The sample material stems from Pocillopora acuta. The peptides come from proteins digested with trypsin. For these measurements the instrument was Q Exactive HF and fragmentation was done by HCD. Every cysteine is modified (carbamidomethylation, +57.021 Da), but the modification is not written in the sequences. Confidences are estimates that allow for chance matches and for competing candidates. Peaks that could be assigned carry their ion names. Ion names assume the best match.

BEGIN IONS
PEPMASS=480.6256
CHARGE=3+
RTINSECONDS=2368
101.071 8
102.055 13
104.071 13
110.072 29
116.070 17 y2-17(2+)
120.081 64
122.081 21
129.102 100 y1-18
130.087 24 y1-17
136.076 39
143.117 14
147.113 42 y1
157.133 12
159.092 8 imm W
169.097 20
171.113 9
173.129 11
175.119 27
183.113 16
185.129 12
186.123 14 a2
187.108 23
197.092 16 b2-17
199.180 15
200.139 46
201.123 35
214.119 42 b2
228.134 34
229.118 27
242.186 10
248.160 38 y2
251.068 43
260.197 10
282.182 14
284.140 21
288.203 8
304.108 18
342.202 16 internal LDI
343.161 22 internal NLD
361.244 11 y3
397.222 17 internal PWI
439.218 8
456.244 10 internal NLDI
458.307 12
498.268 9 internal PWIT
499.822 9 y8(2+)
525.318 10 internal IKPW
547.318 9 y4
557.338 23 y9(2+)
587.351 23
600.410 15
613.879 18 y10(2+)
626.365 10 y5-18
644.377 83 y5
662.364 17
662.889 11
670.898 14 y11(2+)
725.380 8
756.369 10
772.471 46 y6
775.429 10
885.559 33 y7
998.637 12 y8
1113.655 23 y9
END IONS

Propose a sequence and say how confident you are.
VNLDIIKPWITK 99%